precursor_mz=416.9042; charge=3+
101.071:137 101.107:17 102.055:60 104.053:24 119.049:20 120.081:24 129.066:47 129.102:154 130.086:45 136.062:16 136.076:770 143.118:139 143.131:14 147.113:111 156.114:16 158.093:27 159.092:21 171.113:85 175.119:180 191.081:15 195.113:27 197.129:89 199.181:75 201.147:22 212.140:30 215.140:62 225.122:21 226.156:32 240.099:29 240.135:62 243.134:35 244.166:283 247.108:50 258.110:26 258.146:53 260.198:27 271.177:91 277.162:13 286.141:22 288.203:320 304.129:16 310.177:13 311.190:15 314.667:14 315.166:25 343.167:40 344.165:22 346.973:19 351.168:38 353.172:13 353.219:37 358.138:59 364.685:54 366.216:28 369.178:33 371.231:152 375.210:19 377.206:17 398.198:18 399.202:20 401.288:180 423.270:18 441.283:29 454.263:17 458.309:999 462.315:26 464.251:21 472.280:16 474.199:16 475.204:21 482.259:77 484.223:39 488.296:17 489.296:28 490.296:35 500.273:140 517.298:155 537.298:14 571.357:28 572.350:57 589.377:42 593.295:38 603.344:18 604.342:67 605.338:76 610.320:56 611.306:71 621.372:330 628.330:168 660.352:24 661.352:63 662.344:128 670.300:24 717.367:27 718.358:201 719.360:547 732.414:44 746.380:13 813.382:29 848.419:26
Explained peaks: {"175.119": "y1", "288.203": "y2", "401.288": "y3", "201.147": "y3²⁺", "458.309": "y4", "621.372": "y5", "311.190": "y5²⁺", "258.146": "b2", "371.231": "b3", "500.273": "b4", "628.330": "b5", "314.667": "b5²⁺", "848.419": "b7", "158.093": "y1-NH3", "271.177": "y2-NH3", "441.283": "y4-NH3", "604.342": "y5-NH3", "240.135": "b2-H2O", "353.219": "b3-H2O", "482.259": "b4-H2O", "610.320": "b5-H2O", "611.306": "b5-NH3", "101.107": "a1", "472.280": "a4", "143.118": "internal-GI-CO", "171.113": "internal-GI", "215.140": "internal-EI-CO", "225.122": "internal-EI-H2O", "240.099": "internal-EQ-H2O", "243.134": "internal-EI", "258.110": "internal-EQ", "101.071": "immonium Q", "102.055": "immonium E", "136.076": "immonium Y"}
Rank 1: KEIEQYGILR (0.99)
PTMs: none; Molecular formula: C56H93N15O17; Share of listed intensity explained: 57%; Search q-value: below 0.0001; Species: Cellulophaga lytica; Observed mass: 1247.691 Da; Order taken from the database: K1-E2

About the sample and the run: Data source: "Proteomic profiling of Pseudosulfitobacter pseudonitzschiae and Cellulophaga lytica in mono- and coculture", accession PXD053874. Organisms in this study: Cellulophaga lytica and Pseudosulfitobacter pseudonitzschiae. Recorded for this sample: material: cells from agar colonies; medium: RMAR agar (1.2% agar). The digesting enzyme was trypsin. Instrument: Orbitrap Exploris 480, HCD.